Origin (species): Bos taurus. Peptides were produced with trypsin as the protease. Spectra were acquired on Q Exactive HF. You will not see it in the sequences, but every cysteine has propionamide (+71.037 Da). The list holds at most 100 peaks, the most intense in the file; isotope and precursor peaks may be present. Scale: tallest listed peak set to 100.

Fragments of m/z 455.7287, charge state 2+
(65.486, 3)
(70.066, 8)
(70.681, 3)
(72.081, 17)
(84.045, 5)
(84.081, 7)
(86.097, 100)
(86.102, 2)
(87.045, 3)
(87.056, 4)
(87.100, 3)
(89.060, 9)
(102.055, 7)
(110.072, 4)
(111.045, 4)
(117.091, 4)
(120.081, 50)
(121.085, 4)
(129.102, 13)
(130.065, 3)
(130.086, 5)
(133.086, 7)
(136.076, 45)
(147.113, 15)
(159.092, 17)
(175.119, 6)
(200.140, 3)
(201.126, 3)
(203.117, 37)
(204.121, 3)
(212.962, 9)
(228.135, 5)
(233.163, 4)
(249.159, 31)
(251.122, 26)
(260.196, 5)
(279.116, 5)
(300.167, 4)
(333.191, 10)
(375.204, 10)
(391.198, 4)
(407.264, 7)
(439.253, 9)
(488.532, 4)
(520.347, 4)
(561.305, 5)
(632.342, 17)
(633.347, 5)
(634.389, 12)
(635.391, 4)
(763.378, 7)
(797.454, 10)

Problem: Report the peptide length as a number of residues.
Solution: Residue count: 7.

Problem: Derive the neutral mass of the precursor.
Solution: The value is 909.443 Da, the product of (m/z − 1.00728) and 2.

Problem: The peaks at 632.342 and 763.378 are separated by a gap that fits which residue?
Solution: Gap 131.036: methionine (M), residue mass 131.040.

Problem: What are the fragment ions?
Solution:
immonium K-NH3 84.081
immonium L/I 86.097
immonium F 120.081
immonium F isotope 121.085
y1-H2O 129.102
y1-NH3 130.086
y1 147.113
immonium W 159.092
a2 251.122
b2 279.116
y2 333.191
y4 561.305
y5 632.342
y5 isotope 633.347
y6 763.378

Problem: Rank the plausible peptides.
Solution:
1) FMADLWK (confidence 99%)
Further peaks fit a co-eluting peptide: LYNLFLK, charge 2, m/z 455.77; its peaks: y2 260.196, b3 391.198, y3 407.264, y4 520.347, y5 634.389, y6 797.454